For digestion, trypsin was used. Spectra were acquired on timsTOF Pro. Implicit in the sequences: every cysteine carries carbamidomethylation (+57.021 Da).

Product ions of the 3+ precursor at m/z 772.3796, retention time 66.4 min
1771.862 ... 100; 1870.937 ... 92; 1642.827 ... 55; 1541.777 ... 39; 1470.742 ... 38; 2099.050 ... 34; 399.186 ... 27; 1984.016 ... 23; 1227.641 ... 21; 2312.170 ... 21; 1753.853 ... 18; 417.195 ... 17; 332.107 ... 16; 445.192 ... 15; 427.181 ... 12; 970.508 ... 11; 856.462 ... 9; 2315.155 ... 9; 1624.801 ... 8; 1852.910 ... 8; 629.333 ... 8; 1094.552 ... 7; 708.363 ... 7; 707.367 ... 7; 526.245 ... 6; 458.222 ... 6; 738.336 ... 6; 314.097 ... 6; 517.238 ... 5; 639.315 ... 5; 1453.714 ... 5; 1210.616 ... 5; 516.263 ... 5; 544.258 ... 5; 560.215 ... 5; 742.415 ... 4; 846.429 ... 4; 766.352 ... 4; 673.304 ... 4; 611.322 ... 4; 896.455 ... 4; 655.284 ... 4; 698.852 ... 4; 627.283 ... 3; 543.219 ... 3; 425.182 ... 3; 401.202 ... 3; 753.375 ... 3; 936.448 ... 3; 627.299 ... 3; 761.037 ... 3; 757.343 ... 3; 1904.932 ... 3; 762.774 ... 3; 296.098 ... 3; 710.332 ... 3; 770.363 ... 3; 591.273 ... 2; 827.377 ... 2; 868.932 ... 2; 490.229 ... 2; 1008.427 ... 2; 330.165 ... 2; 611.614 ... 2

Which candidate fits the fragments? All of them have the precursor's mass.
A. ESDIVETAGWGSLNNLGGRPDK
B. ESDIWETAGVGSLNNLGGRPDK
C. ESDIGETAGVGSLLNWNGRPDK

Choose A, ESDIVETAGWGSLNNLGGRPDK. b and y ions matched: 17 for A, 10 for B and 5 for C.

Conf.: very high, 99%
Peaks accounted for:
y6 629.333
y7 742.415
y8 856.462
y9 970.508
y12 1227.641
y13^2 707.367
y14 1470.742
y15 1541.777
y16 1642.827
y17 1771.862
y18 1870.937
y19 1984.016
y20 2099.050
b3 332.107
b4 445.192
b5 544.258
b6 673.304
y6-18 611.322
y12-17 1210.616
y13-17^2 698.852
y14-17 1453.714
y16-18 1624.801
y17-18 1753.853
y18-18 1852.910
b3-18 314.097
b4-18 427.181
b5-18 526.245
b6-18 655.284
b8-18 827.377
a4 417.195
a5 516.263
VET internal 330.165
VETA internal 401.202